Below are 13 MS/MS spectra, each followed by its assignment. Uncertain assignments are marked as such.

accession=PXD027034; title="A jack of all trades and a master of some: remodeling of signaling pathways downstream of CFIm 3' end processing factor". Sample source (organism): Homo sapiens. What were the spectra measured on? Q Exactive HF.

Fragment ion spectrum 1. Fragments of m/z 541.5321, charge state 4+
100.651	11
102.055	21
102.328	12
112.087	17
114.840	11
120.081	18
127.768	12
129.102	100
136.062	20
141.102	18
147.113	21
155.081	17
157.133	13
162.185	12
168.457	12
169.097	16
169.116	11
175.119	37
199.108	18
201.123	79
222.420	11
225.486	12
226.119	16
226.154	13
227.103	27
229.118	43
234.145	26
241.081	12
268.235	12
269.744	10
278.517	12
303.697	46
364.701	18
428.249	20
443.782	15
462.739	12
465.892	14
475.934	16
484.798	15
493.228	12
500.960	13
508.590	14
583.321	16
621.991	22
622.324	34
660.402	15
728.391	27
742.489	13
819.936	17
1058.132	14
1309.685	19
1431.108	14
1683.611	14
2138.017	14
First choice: unassigned

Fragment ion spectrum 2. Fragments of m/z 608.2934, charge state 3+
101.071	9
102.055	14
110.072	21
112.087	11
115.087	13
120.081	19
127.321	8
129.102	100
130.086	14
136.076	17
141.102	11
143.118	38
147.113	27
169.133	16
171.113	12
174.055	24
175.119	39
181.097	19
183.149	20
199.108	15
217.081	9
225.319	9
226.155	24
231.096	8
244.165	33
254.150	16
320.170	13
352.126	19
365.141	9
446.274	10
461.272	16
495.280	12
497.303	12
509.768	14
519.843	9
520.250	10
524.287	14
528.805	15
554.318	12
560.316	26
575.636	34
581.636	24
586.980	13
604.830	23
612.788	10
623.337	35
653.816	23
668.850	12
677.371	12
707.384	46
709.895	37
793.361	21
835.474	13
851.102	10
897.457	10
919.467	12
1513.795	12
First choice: YRS[Phospho]PYSGPKFNSAIR, 90%; YRSPYS[Phospho]GPKFNSAIR, 10%
Marked peaks under the best match: 112.087 imm R-NH3 | 120.081 imm F | 136.076 imm Y | 175.119 y1 | 320.170 b2 | 365.141 b5-H2O++ | 446.274 y4 | 495.280 y9++ | 509.768 b9-H3PO4++ | 560.316 y5 | 575.636 precursor-H3PO4+++ | 668.850 y12++ | 707.384 y6 | 793.361 b7-H3PO4 | 835.474 y7

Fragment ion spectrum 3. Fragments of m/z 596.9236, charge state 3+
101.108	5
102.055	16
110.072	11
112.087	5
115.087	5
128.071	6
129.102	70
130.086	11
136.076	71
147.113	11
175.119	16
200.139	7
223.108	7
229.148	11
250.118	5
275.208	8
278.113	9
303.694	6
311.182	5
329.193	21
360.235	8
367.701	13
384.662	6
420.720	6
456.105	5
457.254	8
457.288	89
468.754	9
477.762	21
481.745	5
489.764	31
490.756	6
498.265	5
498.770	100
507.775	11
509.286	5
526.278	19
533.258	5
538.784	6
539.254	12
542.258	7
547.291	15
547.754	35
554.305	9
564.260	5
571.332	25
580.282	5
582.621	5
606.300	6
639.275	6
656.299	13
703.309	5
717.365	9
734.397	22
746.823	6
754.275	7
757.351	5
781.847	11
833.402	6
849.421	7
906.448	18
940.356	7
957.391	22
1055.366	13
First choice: KAS[Phospho]GSENEGDYNPGRK, 65%; KASGS[Phospho]ENEGDYNPGRK, 35%
Marked peaks under the best match: 101.108 a1 | 102.055 imm E | 112.087 imm R-NH3 | 129.102 y1-H2O | 130.086 y1-NH3 | 136.076 imm Y | 147.113 y1 | 200.139 b2 | 229.148 y4++ | 250.118 int. YN-CO | 278.113 int. YN | 311.182 int. PGR | 360.235 y3 | 367.701 y6++ | 457.288 y4 | 542.258 b6-H3PO4 | 554.305 y5-NH3 | 564.260 precursor-H3PO4+++ | 571.332 y5 | 656.299 b7-H3PO4 | 703.309 y13-NH3++ | 717.365 y6-NH3 | 734.397 y6 | 754.275 b7 | 781.847 y15-H3PO4++ | 849.421 y7 | 906.448 y8 | 957.391 b10-H3PO4 | 1055.366 b10

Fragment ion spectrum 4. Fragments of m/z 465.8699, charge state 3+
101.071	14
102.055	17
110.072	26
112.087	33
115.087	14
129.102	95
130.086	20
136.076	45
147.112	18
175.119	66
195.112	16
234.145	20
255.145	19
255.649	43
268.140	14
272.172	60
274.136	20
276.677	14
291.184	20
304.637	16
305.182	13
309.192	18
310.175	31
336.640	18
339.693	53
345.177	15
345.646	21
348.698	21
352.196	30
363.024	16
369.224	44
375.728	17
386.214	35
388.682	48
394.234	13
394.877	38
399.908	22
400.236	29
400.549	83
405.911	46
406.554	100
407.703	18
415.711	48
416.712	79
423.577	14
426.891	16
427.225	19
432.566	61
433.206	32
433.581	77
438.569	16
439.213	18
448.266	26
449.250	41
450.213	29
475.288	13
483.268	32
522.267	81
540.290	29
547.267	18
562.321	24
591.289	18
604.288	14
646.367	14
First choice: unidentified

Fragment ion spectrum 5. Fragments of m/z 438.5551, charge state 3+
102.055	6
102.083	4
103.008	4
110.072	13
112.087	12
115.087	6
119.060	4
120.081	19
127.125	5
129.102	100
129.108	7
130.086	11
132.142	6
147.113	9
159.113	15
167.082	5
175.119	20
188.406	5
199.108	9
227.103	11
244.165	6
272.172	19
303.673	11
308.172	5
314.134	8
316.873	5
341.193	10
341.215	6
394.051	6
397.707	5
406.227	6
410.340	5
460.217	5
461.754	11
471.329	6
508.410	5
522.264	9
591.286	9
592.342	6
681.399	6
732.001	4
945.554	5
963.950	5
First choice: no reliable match

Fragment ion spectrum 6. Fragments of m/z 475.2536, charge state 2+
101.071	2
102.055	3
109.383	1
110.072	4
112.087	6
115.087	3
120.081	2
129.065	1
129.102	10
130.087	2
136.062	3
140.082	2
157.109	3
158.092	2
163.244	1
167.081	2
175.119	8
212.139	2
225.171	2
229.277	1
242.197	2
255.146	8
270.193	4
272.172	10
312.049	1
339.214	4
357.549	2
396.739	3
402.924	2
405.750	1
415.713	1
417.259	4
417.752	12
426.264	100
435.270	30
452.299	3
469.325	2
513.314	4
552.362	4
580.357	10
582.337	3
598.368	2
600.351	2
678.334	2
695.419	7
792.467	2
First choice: RLS[Phospho]LQPR, 99%
Marked peaks: 101.071 imm Q | 112.087 imm R-NH3 | 157.109 y1-H2O | 158.092 y1-NH3 | 175.119 y1 | 242.197 a2 | 255.146 y2-NH3 | 270.193 b2 | 272.172 y2 | 339.214 b3-H3PO4 | 426.264 precursor-H3PO4++ | 452.299 b4-H3PO4 | 513.314 y4 | 580.357 b5-H3PO4 | 582.337 y5-H3PO4 | 678.334 b5 | 695.419 y6-H3PO4

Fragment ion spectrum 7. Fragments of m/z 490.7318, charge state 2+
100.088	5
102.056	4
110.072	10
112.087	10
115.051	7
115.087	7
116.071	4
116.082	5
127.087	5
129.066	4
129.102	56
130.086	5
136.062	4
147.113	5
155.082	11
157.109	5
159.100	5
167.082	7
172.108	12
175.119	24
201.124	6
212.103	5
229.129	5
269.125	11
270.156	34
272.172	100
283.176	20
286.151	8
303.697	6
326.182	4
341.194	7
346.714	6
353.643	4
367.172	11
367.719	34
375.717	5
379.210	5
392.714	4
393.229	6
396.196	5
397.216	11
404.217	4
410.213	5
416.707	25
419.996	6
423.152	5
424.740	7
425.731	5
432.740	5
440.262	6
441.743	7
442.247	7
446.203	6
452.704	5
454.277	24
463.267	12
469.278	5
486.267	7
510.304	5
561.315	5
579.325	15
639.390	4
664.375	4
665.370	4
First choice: no confident match

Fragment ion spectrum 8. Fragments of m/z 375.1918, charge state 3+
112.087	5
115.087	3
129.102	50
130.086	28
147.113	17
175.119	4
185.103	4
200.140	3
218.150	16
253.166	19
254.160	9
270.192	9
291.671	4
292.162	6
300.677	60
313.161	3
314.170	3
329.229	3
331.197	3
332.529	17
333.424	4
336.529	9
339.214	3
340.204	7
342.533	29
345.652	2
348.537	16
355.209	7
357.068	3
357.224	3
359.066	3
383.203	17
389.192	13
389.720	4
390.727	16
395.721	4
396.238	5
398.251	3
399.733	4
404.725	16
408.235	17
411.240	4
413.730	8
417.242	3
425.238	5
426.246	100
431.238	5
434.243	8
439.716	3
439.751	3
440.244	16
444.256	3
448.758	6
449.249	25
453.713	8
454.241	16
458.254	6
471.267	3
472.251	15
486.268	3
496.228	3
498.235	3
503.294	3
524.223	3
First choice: IRSS[Phospho]PREAK, 98%
Marked peaks: 112.087 imm R-NH3 | 129.102 y1-H2O | 130.086 y1-NH3 | 147.113 y1 | 200.140 y2-H2O | 218.150 y2 | 253.166 b2-NH3 | 254.160 int. PR | 270.192 b2 | 291.671 y5-H2O++ | 292.162 y5-NH3++ | 300.677 y5++ | 329.229 a3 | 339.214 b3-H2O | 342.533 precursor-H3PO4+++ | 357.224 b3 | 383.203 int. PRE | 389.192 b6++ | 404.725 b7-H3PO4++ | 426.246 b4-H3PO4 | 440.244 b8-H3PO4++ | 453.713 b7++ | 454.241 int. PREA | 486.268 y4-NH3 | 496.228 a4 | 503.294 y4 | 524.223 b4

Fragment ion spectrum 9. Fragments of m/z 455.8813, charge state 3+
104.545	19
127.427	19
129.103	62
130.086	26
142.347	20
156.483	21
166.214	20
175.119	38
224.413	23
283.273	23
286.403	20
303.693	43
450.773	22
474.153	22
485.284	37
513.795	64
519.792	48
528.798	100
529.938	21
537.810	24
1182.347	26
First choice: none found

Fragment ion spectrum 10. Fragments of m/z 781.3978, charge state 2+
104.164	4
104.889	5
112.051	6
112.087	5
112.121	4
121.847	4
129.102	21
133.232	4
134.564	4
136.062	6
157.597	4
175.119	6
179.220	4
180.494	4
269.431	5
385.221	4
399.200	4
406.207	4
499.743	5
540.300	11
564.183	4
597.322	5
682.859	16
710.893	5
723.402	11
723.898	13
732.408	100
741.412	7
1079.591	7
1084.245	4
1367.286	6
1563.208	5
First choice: unknown

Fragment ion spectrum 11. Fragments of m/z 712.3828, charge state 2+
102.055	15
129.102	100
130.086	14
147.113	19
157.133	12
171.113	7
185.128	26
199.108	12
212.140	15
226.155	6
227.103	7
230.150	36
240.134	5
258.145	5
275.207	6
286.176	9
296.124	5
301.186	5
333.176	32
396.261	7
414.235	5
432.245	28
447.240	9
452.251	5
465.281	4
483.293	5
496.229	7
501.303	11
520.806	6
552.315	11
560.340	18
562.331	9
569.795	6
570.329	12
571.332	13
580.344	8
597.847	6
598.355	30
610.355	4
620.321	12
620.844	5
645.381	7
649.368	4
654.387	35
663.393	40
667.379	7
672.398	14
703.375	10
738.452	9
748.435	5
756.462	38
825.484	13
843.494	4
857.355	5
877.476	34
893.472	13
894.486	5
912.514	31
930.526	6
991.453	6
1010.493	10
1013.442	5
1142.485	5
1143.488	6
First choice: LATKSS[Phospho]PVKVGEK, 85%; LATKS[Phospho]SPVKVGEK, 15%
Marked peaks under the best match: 102.055 imm E | 129.102 y1-H2O | 130.086 y1-NH3 | 147.113 y1 | 157.133 a2 | 185.128 b2 | 212.140 int. TK-H2O | 230.150 int. TK | 258.145 y2-H2O | 286.176 b3 | 301.186 int. ATK | 333.176 y3 | 396.261 b4-H2O | 414.235 y4-H2O | 432.245 y4 | 483.293 b5-H2O | 501.303 b5 | 520.806 y10-H3PO4++ | 560.340 y5 | 569.795 y10++ | 570.329 b6-H3PO4 | 571.332 y11-H3PO4++ | 610.355 int. PVKVGE | 620.321 y11++ | 663.393 precursor-H3PO4++ | 667.379 b7-H3PO4 | 703.375 precursor-H2O++ | 738.452 y7-H2O | 756.462 y7 | 825.484 y8-H3PO4 | 912.514 y9-H3PO4 | 1010.493 y9

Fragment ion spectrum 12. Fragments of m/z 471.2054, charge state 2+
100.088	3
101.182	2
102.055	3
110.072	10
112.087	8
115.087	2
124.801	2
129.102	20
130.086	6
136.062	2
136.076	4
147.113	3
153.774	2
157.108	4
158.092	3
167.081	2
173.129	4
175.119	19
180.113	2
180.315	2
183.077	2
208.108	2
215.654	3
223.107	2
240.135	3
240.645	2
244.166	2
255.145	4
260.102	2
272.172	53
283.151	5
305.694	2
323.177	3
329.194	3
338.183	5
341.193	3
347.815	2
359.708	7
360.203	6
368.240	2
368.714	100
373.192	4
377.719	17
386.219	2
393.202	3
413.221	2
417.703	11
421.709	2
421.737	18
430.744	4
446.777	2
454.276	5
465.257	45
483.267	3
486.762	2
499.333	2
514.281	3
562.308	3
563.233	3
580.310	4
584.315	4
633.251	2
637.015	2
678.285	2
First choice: unidentified

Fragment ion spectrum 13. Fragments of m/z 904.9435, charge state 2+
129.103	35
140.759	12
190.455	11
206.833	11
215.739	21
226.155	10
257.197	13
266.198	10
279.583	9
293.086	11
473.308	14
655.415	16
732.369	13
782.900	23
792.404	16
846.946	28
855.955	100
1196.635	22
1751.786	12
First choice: no confident match